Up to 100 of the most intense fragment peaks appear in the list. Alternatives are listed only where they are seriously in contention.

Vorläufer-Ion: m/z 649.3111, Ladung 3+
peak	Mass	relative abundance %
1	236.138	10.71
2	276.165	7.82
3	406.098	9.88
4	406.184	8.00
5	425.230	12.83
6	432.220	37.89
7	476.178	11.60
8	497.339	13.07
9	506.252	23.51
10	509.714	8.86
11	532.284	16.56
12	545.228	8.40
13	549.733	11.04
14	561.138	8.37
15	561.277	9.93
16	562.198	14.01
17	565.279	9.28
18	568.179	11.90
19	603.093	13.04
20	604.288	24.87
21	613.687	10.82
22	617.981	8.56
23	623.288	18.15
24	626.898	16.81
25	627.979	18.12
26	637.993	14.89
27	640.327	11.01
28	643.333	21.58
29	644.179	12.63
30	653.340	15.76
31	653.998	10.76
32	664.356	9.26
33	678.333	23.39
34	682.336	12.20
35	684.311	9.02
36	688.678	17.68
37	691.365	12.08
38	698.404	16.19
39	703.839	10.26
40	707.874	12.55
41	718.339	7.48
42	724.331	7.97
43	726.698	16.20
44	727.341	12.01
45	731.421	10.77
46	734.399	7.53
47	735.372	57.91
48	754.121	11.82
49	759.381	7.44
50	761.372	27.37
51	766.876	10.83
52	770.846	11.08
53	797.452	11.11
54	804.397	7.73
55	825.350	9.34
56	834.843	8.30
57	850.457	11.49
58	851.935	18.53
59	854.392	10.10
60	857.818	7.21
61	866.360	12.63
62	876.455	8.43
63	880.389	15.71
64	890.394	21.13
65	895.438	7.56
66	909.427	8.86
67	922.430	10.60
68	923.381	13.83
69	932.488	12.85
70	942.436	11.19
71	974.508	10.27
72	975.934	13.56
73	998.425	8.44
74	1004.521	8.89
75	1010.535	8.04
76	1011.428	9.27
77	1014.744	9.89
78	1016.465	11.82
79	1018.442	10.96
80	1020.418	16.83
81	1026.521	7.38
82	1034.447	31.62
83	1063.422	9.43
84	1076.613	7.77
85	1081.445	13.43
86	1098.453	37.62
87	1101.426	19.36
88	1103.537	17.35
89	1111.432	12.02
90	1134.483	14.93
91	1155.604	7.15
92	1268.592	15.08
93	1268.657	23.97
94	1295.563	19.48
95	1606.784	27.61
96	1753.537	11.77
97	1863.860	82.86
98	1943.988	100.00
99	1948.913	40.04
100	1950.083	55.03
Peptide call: EGHQVALLSGEM(+15.99)M(+15.99)VEQR
P(correct): 90%
Alternatives: none in contention
PTMs: oxidation on M12 and oxidation on M13
Elemental formula: C79H132N24O29S2
Error: +4.2 ppm
Explained intensity: 19%
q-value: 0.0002
Measured neutral mass: 1944.911 Da
Stretches of unproven order: E1-L7, G10-E11, M13-V14, E15-R17
Ion assignments:
- 432.220: y3
- 549.733: y9++
- 561.277: b11++
- 604.288: b6-H2O
- 627.979: prec-CH4SO+++
- 678.333: y5
- 718.339: b7-NH3
- 735.372: b7
- 825.350: y6
- 974.508: b10-H2O
- 1011.428: y8
- 1081.445: y9-NH3
- 1098.453: y9
- 1103.537: b11-H2O
- 1268.592: b12

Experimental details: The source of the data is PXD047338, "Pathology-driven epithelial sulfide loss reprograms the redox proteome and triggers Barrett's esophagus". Sample origin: Homo sapiens. Experimental condition: material: esophageal biopsy. Enzymatic digestion was performed using trypsin. Instrument of acquisition: timsTOF Pro 2.